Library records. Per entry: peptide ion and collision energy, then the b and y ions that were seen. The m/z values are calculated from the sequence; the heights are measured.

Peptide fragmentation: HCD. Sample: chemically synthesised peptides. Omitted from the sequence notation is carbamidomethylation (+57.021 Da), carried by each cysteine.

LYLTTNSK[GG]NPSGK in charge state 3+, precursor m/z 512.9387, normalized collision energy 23
204.134 → 1 (y2)
277.155 → 24 (b2)
388.219 → 7 (y4)
390.239 → 3 (b3)
416.220 → 3 (y7++)
473.241 → 2 (y8++)
491.286 → 5 (b4)
502.262 → 6 (y5)
523.765 → 8 (y9++)
574.289 → 23 (y10++)
575.299 → 2 (b9++)
630.831 → 100 (y11++)
712.362 → 26 (y12++)
744.400 → 2 (y6)
831.432 → 2 (y7)
945.475 → 2 (y8)
1046.522 → 2 (y9)

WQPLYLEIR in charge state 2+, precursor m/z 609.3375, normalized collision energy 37
175.119 → 11 (y1)
288.203 → 23 (y2)
315.145 → 9 (b2)
417.246 → 4 (y3)
452.269 → 2 (y7++)
530.330 → 7 (y4)
693.393 → 18 (y5)
806.477 → 10 (y6)
903.530 → 100 (y7)

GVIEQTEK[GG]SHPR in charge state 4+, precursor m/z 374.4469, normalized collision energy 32
157.097 → 18 (b2)
175.119 → 18 (y1)
205.119 → 1 (y3++)
248.635 → 3 (y4++)
270.181 → 3 (b3)
272.172 → 100 (y2)
369.704 → 11 (y5++)
399.224 → 1 (b4)
409.231 → 28 (y3)
434.225 → 6 (y6++)
484.749 → 17 (y7++)
496.263 → 61 (y4)
548.778 → 2 (y8++)
613.300 → 6 (y9++)
738.401 → 24 (y5)
867.443 → 16 (y6)
968.491 → 16 (y7)

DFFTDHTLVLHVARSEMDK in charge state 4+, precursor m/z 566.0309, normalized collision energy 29
147.113 → 3 (y1)
262.140 → 1 (y2)
263.103 → 12 (b2)
358.178 → 1 (y9+++)
468.234 → 1 (y8++)
536.764 → 7 (y9++)
545.959 → 7 (y14+++)
584.302 → 8 (y15+++)
593.306 → 5 (y10++)
617.984 → 26 (y16+++)
642.840 → 4 (y11++)
667.007 → 81 (y17+++)
667.328 → 100 (b17+++)
699.382 → 7 (y12++)
749.906 → 8 (y13++)
818.435 → 3 (y14++)
836.393 → 3 (y7)
875.949 → 5 (y15++)
926.473 → 1 (y16++)
935.461 → 1 (y8)
977.436 → 1 (b8)

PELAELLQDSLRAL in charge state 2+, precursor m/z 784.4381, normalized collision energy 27
132.102 → 8 (y1)
203.139 → 7 (y2)
227.103 → 9 (b2)
340.187 → 6 (b3)
359.240 → 18 (y3)
411.224 → 4 (b4)
458.267 → 2 (y8++)
472.324 → 6 (y4)
514.809 → 2 (y9++)
540.266 → 19 (b5)
559.356 → 20 (y5)
653.350 → 18 (b6)
674.383 → 44 (y6)
683.372 → 9 (b12++)
718.891 → 8 (b13++)
766.435 → 14 (b7)
802.442 → 82 (y7)
915.526 → 100 (y8)
1028.610 → 90 (y9)
1341.774 → 7 (y12)

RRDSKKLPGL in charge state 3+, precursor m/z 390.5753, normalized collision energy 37
132.102 → 17 (y1)
157.108 → 9 (b2++)
189.123 → 6 (y2)
214.622 → 30 (b3++)
258.138 → 3 (b4++)
286.176 → 42 (y3)
313.210 → 10 (b2)
322.185 → 21 (b5++)
386.233 → 100 (b6++)
399.260 → 3 (y4)
428.236 → 8 (b3)
442.775 → 27 (b7++)
515.268 → 17 (b4)
519.812 → 6 (b9++)
643.363 → 17 (b5)
771.458 → 9 (b6)

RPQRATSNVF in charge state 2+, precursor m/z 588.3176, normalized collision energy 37
166.086 → 37 (y1)
254.161 → 13 (b2)
265.155 → 16 (y2)
305.183 → 5 (b5++)
355.706 → 8 (b6++)
382.220 → 13 (b3)
399.222 → 11 (b7++)
456.244 → 100 (b8++)
505.778 → 36 (b9++)
510.267 → 2 (y9++)
538.321 → 6 (b4)
710.406 → 2 (b6)
794.416 → 5 (y7)
797.438 → 5 (b7)
911.481 → 5 (b8)
922.474 → 8 (y8)
1019.527 → 78 (y9)

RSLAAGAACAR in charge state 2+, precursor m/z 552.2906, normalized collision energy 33
175.119 → 72 (y1)
244.140 → 8 (b2)
246.156 → 10 (y2)
314.182 → 11 (b7++)
349.701 → 7 (b8++)
357.224 → 5 (b3)
428.262 → 9 (b4)
429.716 → 4 (b9++)
477.224 → 7 (y4)
499.299 → 13 (b5)
548.261 → 8 (y5)
556.320 → 14 (b6)
605.282 → 31 (y6)
627.357 → 38 (b7)
676.320 → 35 (y7)
698.394 → 64 (b8)
747.357 → 42 (y8)
858.425 → 37 (b9)
860.441 → 45 (y9)
929.462 → 33 (b10)
947.473 → 100 (y10)

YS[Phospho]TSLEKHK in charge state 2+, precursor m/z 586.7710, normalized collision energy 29
147.113 → 100 (y1)
284.172 → 71 (y2)
371.216 → 8 (y6++)
412.267 → 39 (y3)
421.740 → 18 (y7++)
505.239 → 7 (y8++)
541.309 → 39 (y4)
654.393 → 26 (y5)
741.425 → 61 (y6)
842.473 → 28 (y7)

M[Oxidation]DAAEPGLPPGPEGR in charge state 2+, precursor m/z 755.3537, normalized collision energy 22
263.070 → 6 (b2)
334.107 → 10 (b3)
405.144 → 10 (b4)
458.236 → 2 (y4)
488.764 → 3 (y10++)
515.257 → 2 (y5)
534.186 → 44 (b5)
553.285 → 1 (y11++)
612.310 → 5 (y6)
688.261 → 2 (b7)
709.363 → 100 (y7)
801.345 → 65 (b8)
822.447 → 2 (y8)
879.468 → 1 (y9)
898.398 → 2 (b9)
976.521 → 71 (y10)
1105.564 → 9 (y11)
1176.601 → 6 (y12)
1247.638 → 2 (y13)

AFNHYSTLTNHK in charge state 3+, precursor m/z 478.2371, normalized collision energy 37
147.113 → 25 (y1)
219.113 → 20 (b2)
250.135 → 7 (y4++)
284.172 → 87 (y2)
306.677 → 5 (y5++)
333.156 → 1 (b3)
398.215 → 42 (y3)
470.215 → 36 (b4)
499.262 → 100 (y4)
550.778 → 16 (y9++)
607.799 → 6 (y10++)
612.346 → 37 (y5)
633.278 → 33 (b5)
681.333 → 2 (y11++)
713.394 → 20 (y6)
720.310 → 16 (b6)
800.426 → 39 (y7)
821.358 → 10 (b7)
963.489 → 30 (y8)

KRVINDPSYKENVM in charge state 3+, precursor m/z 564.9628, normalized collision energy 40
150.058 → 58 (y1)
249.127 → 8 (y2)
249.182 → 2 (b4++)
285.203 → 10 (b2)
306.203 → 4 (b5++)
363.716 → 29 (b6++)
384.272 → 5 (b3)
412.243 → 4 (b7++)
455.759 → 3 (b8++)
484.231 → 2 (y8++)
497.356 → 14 (b4)
537.291 → 4 (b9++)
601.338 → 3 (b10++)
611.399 → 30 (b5)
620.307 → 5 (y5)
665.859 → 7 (b11++)
722.881 → 9 (b12++)
726.426 → 100 (b6)
772.415 → 2 (b13++)
783.371 → 4 (y6)
823.478 → 2 (b7)
870.403 → 3 (y7)
910.510 → 7 (b8)
967.455 → 3 (y8)
1073.574 → 9 (b9)

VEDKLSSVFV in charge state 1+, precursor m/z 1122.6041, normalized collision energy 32
229.118 → 31 (b2)
344.145 → 27 (b3)
472.240 → 32 (b4)
585.324 → 100 (b5)
672.356 → 33 (b6)
759.388 → 28 (b7)
858.457 → 29 (b8)